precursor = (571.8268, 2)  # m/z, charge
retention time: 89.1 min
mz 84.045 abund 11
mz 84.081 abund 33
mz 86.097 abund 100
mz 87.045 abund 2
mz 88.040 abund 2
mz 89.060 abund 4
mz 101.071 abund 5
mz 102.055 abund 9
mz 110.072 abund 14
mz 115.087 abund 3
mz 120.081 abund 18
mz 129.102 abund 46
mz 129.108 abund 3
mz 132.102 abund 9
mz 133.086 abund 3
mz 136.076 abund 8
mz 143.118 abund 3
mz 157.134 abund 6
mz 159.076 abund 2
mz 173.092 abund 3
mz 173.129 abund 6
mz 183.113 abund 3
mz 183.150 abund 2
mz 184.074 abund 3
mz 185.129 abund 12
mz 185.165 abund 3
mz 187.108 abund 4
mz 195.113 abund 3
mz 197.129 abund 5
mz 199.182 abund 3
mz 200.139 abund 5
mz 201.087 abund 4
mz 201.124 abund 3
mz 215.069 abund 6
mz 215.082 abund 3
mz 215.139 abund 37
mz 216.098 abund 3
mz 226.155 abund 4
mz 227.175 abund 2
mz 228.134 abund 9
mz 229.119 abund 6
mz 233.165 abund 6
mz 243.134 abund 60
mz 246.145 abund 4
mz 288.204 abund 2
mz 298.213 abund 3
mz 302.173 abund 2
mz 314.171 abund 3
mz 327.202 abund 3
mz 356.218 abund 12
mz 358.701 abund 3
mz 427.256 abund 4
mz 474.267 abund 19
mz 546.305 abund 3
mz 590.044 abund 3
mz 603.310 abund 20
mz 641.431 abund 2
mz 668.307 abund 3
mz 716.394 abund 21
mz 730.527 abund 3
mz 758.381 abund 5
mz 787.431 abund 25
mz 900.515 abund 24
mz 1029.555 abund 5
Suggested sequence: LELALEGERL
Probability: 99%
Formula: C50H87N13O17
Theoretical neutral mass: 1141.6343 Da
Mass error: +4.2 ppm
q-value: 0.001
Order not fixed by the main ion series: G7-E8
Annotation:
mz 84.045 abund 11 <immonium E-18>
mz 84.081 abund 33 <n/a>
mz 86.097 abund 100 <immonium L/I>
mz 87.045 abund 2 <n/a>
mz 88.040 abund 2 <n/a>
mz 89.060 abund 4 <n/a>
mz 101.071 abund 5 <n/a>
mz 102.055 abund 9 <immonium E>
mz 110.072 abund 14 <n/a>
mz 115.087 abund 3 <n/a>
mz 120.081 abund 18 <n/a>
mz 129.102 abund 46 <n/a>
mz 129.108 abund 3 <n/a>
mz 132.102 abund 9 <y1>
mz 133.086 abund 3 <n/a>
mz 136.076 abund 8 <n/a>
mz 143.118 abund 3 <n/a>
mz 157.134 abund 6 <internal-LA-28>
mz 159.076 abund 2 <n/a>
mz 173.092 abund 3 <n/a>
mz 173.129 abund 6 <n/a>
mz 183.113 abund 3 <n/a>
mz 183.150 abund 2 <n/a>
mz 184.074 abund 3 <n/a>
mz 185.129 abund 12 <internal-LA>
mz 185.165 abund 3 <n/a>
mz 187.108 abund 4 <n/a>
mz 195.113 abund 3 <n/a>
mz 197.129 abund 5 <n/a>
mz 199.182 abund 3 <n/a>
mz 200.139 abund 5 <n/a>
mz 201.087 abund 4 <n/a>
mz 201.124 abund 3 <n/a>
mz 215.069 abund 6 <n/a>
mz 215.082 abund 3 <n/a>
mz 215.139 abund 37 <a2>
mz 216.098 abund 3 <n/a>
mz 226.155 abund 4 <n/a>
mz 227.175 abund 2 <n/a>
mz 228.134 abund 9 <n/a>
mz 229.119 abund 6 <n/a>
mz 233.165 abund 6 <n/a>
mz 243.134 abund 60 <b2>
mz 246.145 abund 4 <n/a>
mz 288.204 abund 2 <y2>
mz 298.213 abund 3 <internal-LAL>
mz 302.173 abund 2 <n/a>
mz 314.171 abund 3 <internal-ELA>
mz 327.202 abund 3 <n/a>
mz 356.218 abund 12 <b3>
mz 358.701 abund 3 <y6(2+)>
mz 427.256 abund 4 <b4>
mz 474.267 abund 19 <y4>
mz 546.305 abund 3 <n/a>
mz 590.044 abund 3 <n/a>
mz 603.310 abund 20 <y5>
mz 641.431 abund 2 <n/a>
mz 668.307 abund 3 <n/a>
mz 716.394 abund 21 <y6>
mz 730.527 abund 3 <n/a>
mz 758.381 abund 5 <n/a>
mz 787.431 abund 25 <y7>
mz 900.515 abund 24 <y8>
mz 1029.555 abund 5 <y9>

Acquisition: Taxonomy: Homo sapiens. Sample conditions: strain: HAP1; material: cultured cells; extract: HLA class I immunopeptides (W6/32 immunoprecipitation). Data were acquired on peptides that had not been treated with a protease. The mass spectrometer used was Q Exactive HF, with HCD as the fragmentation method.